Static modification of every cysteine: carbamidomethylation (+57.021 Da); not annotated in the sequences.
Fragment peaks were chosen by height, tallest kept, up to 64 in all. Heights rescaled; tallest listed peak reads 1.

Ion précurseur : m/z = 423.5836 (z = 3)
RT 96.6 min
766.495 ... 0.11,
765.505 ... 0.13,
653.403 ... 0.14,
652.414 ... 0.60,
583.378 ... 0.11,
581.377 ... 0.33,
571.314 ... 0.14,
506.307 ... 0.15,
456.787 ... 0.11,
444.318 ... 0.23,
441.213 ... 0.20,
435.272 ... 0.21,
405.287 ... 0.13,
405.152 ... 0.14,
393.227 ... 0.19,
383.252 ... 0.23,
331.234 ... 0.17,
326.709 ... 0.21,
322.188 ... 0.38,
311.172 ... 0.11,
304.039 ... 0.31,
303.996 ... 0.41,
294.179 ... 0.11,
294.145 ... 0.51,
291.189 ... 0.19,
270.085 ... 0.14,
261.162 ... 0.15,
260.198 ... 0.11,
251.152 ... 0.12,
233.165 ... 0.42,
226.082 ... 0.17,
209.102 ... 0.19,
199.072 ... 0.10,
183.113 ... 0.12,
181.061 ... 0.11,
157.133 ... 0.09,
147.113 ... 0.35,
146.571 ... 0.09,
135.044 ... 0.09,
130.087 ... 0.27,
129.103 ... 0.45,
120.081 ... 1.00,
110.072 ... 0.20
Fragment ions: imm H 110.072, imm F 120.081, y1-H2O 129.103, y1-NH3 130.087, y1 147.113, int(AH) 209.102, b2-H2O 226.082, int(LF-CO) 233.165, int(HL) 251.152, y2 260.198, int(LF) 261.162, y5²⁺ 291.189, int(IAH) 322.188, y6²⁺ 326.709, y3 331.234, y7²⁺ 383.252, int(AHLA) 393.227, int(IAHL) 435.272, y4 444.318, y8²⁺ 456.787, y5 581.377, y6 652.414, y7 765.505
Matches: {"ENLFIAHLALK": "high"}
Modified residues: none
Precursor error: +0.1 ppm
Explained intensity: 66%
Bonds covered: 8 of 10
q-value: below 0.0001
Order not shown by the fragments: E1-L3

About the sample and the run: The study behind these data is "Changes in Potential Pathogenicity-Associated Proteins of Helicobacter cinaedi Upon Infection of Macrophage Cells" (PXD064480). Origin (species): Helicobacter cinaedi CCUG 18818 = ATCC BAA-847. Conditions of this sample: strain: ATCC BAA-847. Enzymatic digestion was performed using trypsin. Which instrument? Q Exactive HF.